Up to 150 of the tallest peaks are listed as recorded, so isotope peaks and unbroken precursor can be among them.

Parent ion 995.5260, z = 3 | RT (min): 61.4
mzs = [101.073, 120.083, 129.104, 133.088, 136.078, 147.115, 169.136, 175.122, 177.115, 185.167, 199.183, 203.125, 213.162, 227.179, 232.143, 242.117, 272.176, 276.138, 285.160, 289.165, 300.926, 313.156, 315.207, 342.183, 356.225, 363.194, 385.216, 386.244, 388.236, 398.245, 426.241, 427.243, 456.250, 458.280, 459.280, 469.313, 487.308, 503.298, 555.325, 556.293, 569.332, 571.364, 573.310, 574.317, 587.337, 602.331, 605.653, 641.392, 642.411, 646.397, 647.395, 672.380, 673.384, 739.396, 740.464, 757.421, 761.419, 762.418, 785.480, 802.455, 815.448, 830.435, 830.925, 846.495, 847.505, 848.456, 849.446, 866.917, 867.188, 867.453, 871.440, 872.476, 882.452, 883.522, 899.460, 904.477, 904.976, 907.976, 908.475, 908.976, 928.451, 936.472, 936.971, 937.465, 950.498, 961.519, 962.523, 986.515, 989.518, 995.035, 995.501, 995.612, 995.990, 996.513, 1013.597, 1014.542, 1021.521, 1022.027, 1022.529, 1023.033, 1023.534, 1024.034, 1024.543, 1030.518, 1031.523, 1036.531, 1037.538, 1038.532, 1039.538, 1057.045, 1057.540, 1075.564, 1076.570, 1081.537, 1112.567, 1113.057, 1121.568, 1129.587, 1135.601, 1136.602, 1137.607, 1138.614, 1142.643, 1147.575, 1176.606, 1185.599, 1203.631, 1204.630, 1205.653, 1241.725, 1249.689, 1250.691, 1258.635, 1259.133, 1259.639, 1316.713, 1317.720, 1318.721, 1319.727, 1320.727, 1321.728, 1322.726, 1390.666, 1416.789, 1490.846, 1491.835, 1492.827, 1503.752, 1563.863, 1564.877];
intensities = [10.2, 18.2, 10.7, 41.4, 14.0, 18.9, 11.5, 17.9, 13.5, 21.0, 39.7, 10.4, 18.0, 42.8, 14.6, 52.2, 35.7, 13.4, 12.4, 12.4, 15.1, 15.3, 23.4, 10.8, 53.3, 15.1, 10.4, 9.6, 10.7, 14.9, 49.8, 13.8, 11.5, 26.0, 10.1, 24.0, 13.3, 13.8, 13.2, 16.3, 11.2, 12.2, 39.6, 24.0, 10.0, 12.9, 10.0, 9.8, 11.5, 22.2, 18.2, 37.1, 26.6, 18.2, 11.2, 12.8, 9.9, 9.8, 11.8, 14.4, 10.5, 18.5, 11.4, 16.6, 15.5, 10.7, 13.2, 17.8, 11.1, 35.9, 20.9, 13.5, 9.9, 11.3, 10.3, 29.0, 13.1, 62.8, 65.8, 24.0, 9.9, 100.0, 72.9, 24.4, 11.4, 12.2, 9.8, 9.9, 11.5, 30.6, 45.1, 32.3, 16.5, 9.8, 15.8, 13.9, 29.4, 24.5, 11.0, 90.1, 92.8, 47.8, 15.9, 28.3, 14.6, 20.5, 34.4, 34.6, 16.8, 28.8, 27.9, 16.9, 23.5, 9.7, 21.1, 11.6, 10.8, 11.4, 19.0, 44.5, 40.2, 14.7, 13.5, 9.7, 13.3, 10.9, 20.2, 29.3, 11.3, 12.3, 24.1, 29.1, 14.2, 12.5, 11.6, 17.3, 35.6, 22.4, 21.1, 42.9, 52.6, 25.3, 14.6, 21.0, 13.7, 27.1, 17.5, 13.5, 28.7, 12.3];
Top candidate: LIELFQQAGLPDGVLNM[+15.9949]VYGAHDVVNR
Probability: 99%
Competing matches: none
Chemical formula: C133H210N36O40S; Calculated monoisotopic mass: 2983.5226 Da; Backbone bonds with an ion: 18 of 26; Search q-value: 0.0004; Residues the ladder does not order: F5-Q7, G9-L10, P11-D12, G13-V14, N16-M17, G20-A21
Peak identities: {"101.073": "imm. Q", "120.083": "imm. F", "136.078": "imm. Y", "175.122": "y1", "199.183": "a2", "227.179": "b2", "289.165": "y2", "356.225": "b3", "385.216": "internal DGVL", "388.236": "y3", "469.313": "b4", "487.308": "y4", "556.293": "y10-18^2", "602.331": "y5", "739.396": "y6", "830.435": "y15^2", "849.446": "y8-18", "867.453": "y8", "936.472": "y17^2", "936.971": "y17^2 13C", "937.465": "y17^2 13C2", "989.518": "precursor-18^3", "1021.521": "y19^2", "1022.027": "y19^2 13C", "1022.529": "y19^2 13C2", "1030.518": "y9", "1031.523": "y9 13C", "1057.045": "y20^2", "1057.540": "y20^2 13C", "1112.567": "y10-17", "1129.587": "y10", "1176.606": "y22-17^2", "1258.635": "y23^2", "1259.133": "y23^2 13C", "1259.639": "y23^2 13C2", "1390.666": "y12", "1503.752": "y13"}

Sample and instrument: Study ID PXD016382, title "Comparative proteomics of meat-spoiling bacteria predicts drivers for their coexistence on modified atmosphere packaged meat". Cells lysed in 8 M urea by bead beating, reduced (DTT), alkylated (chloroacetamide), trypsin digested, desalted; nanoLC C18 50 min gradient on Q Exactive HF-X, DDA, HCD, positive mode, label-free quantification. Enzyme used for proteolysis: trypsin. The mass spectrometer used was Q Exactive HF-X, with HCD as the fragmentation method.